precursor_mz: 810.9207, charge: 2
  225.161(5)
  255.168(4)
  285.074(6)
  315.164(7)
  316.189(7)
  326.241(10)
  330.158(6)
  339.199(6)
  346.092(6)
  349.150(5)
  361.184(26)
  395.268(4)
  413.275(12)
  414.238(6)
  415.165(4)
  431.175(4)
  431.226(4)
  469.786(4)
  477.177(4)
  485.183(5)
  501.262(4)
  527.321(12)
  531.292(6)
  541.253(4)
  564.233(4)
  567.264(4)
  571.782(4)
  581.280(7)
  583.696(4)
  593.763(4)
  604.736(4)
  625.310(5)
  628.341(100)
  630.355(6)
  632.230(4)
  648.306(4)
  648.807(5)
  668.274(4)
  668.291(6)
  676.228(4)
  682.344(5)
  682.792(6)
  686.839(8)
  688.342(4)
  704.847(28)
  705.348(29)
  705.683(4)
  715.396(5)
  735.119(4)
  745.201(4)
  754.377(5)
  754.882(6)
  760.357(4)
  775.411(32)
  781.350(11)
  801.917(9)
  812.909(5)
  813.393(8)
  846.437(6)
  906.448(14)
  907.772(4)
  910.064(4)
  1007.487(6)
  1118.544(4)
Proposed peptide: IVLSGGSTMFPGIADR
Confidence: near certain
Molecular formula: C71H117N19O22S; Precursor mass error: -4.5 ppm; Share of listed intensity explained: 61%; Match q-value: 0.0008; Precursor neutral mass: 1619.827 Da
Annotation: 315.16 int(LSGG), 326.24 b3, 361.18 y3, 395.27 b4-18, 413.28 b4, 527.32 b6, 531.29 y5, 567.26 y11-18^2+, 628.34 y6, 648.31 y13^2+, 648.81 y13^2+ isotope, 704.85 y14^2+, 705.35 y14^2+ isotope, 715.40 b8, 754.38 y15^2+, 754.88 y15^2+ isotope, 775.41 y7, 801.92 prec-18^2+, 846.44 b9, 906.45 y8, 1007.49 y9

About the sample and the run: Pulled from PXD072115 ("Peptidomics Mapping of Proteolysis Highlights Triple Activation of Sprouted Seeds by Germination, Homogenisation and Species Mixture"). The study examines how germination, homogenisation of sprouts and co-incubation of homogenates from different species enhance proteolysis of seed proteins. Peptides released from chickpea, lentil, mung bean and broccoli were profiled in soaked seeds, sprouted seeds, and homogenised sprouts incubated alone or mixed with other species. The measurements were made on timsTOF Pro.